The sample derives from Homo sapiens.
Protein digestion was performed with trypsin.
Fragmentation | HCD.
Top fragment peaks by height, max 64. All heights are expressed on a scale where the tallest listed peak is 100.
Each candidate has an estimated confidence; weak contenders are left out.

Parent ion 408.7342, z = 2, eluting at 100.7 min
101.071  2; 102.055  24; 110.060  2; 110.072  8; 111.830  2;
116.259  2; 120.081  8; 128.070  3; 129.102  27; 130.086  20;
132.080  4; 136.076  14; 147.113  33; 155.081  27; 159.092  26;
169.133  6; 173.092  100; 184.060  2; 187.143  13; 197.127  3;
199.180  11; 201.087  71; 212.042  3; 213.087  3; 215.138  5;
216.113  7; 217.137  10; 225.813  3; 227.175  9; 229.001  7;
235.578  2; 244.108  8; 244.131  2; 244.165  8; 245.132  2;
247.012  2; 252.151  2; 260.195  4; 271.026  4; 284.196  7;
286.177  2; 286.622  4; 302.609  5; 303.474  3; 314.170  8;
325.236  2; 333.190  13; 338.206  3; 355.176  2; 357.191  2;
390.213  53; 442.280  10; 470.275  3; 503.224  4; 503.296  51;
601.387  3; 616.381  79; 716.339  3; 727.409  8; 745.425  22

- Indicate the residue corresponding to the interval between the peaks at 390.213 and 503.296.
  A gap of 113.083 fits leucine or isoleucine (L/I), residue mass 113.084.

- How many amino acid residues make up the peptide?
  A total of 7 residues.

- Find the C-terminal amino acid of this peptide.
  Lysine (K).

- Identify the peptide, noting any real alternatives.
  AELLGWK
Chance of being right: 99%

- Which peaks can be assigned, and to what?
  147.113 = y1, 333.190 = y2, 390.213 = y3, 503.296 = y4, 252.151 = y4^2, 616.381 = y5, 745.425 = y6, 201.087 = b2, 314.170 = b3, 129.102 = y1-H2O, 130.086 = y1-NH3, 727.409 = y6-H2O, 173.092 = a2, 286.177 = a3, 199.180 = int. LL-CO, 216.113 = int. GW-CO, 227.175 = int. LL, 244.108 = int. GW, 284.196 = int. LLG, 357.191 = int. LGW, 470.275 = int. LLGW, 102.055 = Imm-E, 159.092 = Imm-W